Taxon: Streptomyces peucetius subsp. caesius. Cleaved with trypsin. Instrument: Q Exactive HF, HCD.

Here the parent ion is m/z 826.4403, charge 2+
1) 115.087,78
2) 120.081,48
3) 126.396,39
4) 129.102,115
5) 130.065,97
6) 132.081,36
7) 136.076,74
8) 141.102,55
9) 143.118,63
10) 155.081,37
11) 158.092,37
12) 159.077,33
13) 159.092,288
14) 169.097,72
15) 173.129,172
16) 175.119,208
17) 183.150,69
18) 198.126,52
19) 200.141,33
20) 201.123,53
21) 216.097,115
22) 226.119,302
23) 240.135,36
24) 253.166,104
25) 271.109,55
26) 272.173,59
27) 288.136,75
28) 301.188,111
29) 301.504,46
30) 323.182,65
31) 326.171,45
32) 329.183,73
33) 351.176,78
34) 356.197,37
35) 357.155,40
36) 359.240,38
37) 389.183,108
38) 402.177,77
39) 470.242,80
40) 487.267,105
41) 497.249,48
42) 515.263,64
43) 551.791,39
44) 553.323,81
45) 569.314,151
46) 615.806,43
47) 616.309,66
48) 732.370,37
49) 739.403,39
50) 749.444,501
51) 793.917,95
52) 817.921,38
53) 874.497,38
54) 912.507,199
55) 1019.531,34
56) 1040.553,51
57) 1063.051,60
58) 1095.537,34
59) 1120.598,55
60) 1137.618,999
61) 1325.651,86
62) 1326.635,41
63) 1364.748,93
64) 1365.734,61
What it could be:
- WTGGLPQYPVGHLAR 99%
PTMs: none
Molecular formula: C77H114N22O19
Monoisotopic mass: 1650.8631 Da
Precursor mass error: +1.8 ppm
Neutral mass: 1650.866 Da
Fragment matches:
175.12,y1
359.24,y3
553.32,y5
749.44,y7
912.51,y8
1137.62,y10
569.31,y10++
1364.75,y13
288.14,b2
402.18,b4
515.26,b5
158.09,y1-NH3
1120.60,y10-NH3
497.25,b5-H2O
487.27,a5
817.92,p-NH3++
159.08,internal TG
198.13,internal PQ-CO
216.10,internal TGG
226.12,internal PQ
329.18,internal TGGL
389.18,internal PQY
136.08,immonium Y
159.09,immonium W